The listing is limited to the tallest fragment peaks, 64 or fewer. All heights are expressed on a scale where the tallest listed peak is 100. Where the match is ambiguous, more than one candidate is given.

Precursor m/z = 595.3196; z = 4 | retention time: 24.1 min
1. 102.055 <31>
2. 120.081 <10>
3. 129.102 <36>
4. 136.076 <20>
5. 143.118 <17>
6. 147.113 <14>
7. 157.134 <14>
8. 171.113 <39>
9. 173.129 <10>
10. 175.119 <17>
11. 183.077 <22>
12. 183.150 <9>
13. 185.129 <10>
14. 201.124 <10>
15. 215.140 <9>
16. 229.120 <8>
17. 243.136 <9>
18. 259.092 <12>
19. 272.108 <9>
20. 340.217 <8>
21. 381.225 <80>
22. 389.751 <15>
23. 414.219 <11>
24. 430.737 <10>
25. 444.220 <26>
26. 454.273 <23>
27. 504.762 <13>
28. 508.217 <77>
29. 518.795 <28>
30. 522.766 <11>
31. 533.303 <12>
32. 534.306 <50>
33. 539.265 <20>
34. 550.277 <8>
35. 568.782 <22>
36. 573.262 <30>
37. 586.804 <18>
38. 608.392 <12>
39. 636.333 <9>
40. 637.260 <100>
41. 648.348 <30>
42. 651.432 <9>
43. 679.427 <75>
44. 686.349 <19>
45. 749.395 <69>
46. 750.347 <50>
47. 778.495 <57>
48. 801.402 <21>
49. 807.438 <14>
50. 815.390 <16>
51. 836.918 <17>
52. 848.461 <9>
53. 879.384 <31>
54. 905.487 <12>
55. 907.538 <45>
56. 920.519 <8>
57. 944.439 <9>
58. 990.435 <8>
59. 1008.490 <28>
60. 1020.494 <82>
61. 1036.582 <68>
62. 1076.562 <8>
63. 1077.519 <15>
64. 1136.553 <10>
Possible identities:
- KIEKELSISDVPDDYLGKNSK (60%)
Observed mass: 2377.249 Da
What each peak is: {"147.113": "y1+", "533.303": "y5+", "1136.553": "y10+", "568.782": "y10++", "129.102": "y1-H2O+", "102.055": "imm. E", "136.076": "imm. Y"}
Probably mixed in: LAGRPIAVEELEGM[+15.9949]ER, charge 3, m/z 595.98; its peaks: y1+ 175.119, b2+ 185.129, y4+ 508.217, b6+ 608.392, y5+ 637.260, b7+ 679.427, y6+ 750.347, b8+ 778.495, y7+ 879.384, b9+ 907.538, b10+ 1036.582

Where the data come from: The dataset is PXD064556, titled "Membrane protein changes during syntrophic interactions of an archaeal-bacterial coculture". Species listed for the study: Nitratidesulfovibrio vulgaris str. Hildenborough and Methanococcus maripaludis S2. Cleavage enzyme: trypsin. Instrument used: Orbitrap Exploris 480. Fragmentation used: HCD.